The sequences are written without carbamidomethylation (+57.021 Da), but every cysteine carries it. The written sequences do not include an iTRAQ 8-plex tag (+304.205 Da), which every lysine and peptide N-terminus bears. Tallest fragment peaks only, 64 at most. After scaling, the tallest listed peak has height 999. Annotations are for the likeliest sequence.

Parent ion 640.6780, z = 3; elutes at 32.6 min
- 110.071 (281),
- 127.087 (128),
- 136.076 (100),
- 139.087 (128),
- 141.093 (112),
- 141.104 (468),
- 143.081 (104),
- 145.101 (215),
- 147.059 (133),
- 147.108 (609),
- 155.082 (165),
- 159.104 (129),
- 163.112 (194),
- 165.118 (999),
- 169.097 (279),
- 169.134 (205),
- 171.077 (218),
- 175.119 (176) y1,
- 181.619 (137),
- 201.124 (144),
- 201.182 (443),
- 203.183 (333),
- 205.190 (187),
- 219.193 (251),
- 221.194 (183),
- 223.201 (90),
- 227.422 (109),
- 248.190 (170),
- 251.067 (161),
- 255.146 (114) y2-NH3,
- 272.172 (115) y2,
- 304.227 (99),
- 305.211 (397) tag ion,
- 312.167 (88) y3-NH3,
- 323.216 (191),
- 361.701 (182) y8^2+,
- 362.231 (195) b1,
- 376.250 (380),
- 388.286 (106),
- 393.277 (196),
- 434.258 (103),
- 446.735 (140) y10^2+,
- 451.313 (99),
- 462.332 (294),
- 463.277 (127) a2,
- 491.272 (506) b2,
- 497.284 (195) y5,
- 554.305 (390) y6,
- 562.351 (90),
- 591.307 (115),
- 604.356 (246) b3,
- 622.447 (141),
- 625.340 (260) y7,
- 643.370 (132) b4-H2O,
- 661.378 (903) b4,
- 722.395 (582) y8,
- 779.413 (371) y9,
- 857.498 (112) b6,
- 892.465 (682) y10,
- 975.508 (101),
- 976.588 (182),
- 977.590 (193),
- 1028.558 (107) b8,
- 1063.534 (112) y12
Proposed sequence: GELGPVGNP[+15.9949]GPAGPAGPR, 0.90
Elemental formula: C76[13C]7H134N25[15N]O26 | Calculated monoisotopic mass: 1919.0168 Da | Precursor error: -2.4 ppm | Matched intensity: 41% | Backbone bonds with an ion: 13 of 17 | Residues the ladder does not order: P5-V6, G7-N8, P14-G16

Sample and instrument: Species of origin: Capra hircus. The sample: strain: Anhui white goat; material: ovary; itraq mix: prepubertal and pubertal ovaries. The digest was prepared with trypsin. Spectrometer: Q Exactive HF.